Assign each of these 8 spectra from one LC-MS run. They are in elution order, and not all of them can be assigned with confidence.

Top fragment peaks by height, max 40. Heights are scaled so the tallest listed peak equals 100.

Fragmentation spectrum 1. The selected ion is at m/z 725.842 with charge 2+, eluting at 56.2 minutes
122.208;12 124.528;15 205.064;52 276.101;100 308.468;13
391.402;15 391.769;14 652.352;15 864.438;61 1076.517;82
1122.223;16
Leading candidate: GM[Oxidation]AVPDPDSPHGVR (highly likely, 90%)
Interpreted peaks: 205.064 is b2; 276.101 is b3; 652.352 is y6; 864.438 is y8; 1076.517 is y10

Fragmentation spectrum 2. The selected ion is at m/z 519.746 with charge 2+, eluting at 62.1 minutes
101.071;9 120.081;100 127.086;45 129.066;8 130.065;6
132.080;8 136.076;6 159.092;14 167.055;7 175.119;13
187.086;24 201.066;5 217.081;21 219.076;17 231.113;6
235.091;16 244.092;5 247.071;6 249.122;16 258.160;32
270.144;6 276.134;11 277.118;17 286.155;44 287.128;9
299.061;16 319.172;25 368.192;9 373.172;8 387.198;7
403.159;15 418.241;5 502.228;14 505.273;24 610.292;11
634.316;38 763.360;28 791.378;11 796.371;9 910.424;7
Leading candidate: GAFEESVGSR (almost certain, 99%)
Taxon: Physcomitrium patens
Interpreted peaks: 101.071 is a2; 120.081 is Imm-F; 129.066 is b2; 175.119 is y1; 217.081 is ES internal; 249.122 is FE-CO internal; 276.134 is b3; 277.118 is FE internal; 319.172 is y3; 373.172 is ESVG internal; 418.241 is y4; 505.273 is y5; 634.316 is y6; 763.360 is y7; 910.424 is y8

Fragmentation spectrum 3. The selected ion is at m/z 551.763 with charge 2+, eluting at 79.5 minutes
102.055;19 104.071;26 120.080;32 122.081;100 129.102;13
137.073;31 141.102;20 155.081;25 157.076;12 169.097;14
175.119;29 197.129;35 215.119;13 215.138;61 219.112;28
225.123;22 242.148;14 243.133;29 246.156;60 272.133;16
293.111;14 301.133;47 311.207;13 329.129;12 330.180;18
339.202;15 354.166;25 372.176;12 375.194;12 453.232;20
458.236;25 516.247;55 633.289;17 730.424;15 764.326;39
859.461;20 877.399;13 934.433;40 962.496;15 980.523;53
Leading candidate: APGLMEEAER (almost certain, 99%)
Taxon: Physcomitrium patens
Interpreted peaks: 102.055 is Imm-E; 141.102 is a2; 169.097 is b2; 175.119 is y1; 311.207 is a4; 339.202 is b4; 375.194 is y3; 516.247 is y9++; 633.289 is y5; 764.326 is y6; 877.399 is y7; 934.433 is y8

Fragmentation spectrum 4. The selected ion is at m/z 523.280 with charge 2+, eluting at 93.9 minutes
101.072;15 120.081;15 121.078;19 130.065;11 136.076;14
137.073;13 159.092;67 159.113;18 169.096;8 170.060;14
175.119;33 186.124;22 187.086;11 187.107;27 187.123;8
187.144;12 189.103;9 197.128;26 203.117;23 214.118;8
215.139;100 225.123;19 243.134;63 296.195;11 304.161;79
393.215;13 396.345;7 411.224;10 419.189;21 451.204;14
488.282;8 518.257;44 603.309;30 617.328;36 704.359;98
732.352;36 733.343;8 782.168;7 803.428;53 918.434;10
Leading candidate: ELVSVVDER (almost certain, 99%)
Taxon: Physcomitrium patens
Interpreted peaks: 159.113 is VS-CO internal; 169.096 is VS-H2O internal; 175.119 is y1; 187.107 is VS internal; 215.139 is a2; 225.123 is b2-H2O; 243.134 is b2; 304.161 is y2; 393.215 is y7-H2O++; 411.224 is b4-H2O; 419.189 is y3; 518.257 is y4; 617.328 is y5; 704.359 is y6; 803.428 is y7

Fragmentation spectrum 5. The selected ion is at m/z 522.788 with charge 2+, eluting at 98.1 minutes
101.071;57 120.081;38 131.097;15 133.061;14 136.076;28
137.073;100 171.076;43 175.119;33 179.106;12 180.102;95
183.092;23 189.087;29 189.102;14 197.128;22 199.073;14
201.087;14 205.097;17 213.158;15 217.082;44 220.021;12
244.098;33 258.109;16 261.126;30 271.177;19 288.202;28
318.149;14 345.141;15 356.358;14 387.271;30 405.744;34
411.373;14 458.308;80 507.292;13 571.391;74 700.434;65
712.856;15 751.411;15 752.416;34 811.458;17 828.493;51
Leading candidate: TDQELAVLR (almost certain, 99%)
Interpreted peaks: 101.071 is Imm-Q; 175.119 is y1; 189.087 is a2; 199.073 is b2-H2O; 213.158 is VL internal; 217.082 is b2; 258.109 is QE internal; 271.177 is y2-NH3; 288.202 is y2; 345.141 is b3; 387.271 is y3; 405.744 is y7-H2O++; 458.308 is y4; 571.391 is y5; 700.434 is y6; 828.493 is y7

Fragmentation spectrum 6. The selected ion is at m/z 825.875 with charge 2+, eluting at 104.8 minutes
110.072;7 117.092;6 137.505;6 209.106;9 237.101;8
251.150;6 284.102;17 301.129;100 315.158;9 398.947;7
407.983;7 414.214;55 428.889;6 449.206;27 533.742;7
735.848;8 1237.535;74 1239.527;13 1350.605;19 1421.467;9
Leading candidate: YHLPGESEEDFATR (about even, 60%)
Interpreted peaks: 110.072 is Imm-H; 251.150 is HL internal; 301.129 is b2; 414.214 is b3; 1237.535 is y11; 1350.605 is y12

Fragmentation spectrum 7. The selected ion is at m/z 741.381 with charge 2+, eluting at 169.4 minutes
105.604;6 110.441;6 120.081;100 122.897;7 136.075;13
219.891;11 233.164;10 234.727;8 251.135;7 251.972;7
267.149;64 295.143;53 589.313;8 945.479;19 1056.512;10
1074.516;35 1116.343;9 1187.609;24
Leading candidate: FFIENEIEELAK (highly likely, 90%)
Taxon: Physcomitrium patens
Interpreted peaks: 120.081 is Imm-F; 267.149 is a2; 295.143 is b2; 589.313 is y5; 945.479 is y8; 1056.512 is y9-H2O; 1074.516 is y9; 1187.609 is y10

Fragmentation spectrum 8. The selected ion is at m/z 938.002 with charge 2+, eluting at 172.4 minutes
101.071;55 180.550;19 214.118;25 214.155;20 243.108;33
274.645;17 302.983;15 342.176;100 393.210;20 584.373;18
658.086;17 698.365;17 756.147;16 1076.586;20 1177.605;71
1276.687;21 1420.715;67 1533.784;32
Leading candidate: VNQIGSVTESIEAVVMAK (highly likely, 90%)
Interpreted peaks: 101.071 is Imm-Q; 214.118 is b2; 243.108 is NQ internal; 342.176 is b3; 1076.586 is y10; 1177.605 is y11; 1276.687 is y12; 1420.715 is y14

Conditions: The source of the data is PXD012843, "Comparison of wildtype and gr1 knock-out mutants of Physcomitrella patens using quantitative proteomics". Species of origin: Physcomitrium patens. Experimental condition: material: protonema; treatment: high light; time: 1 h; mixed genotypes: wild type background (plastid roGFP2 sensor line) and gr1 knockout. Digestion enzyme: trypsin. Setup: Q Exactive, HCD.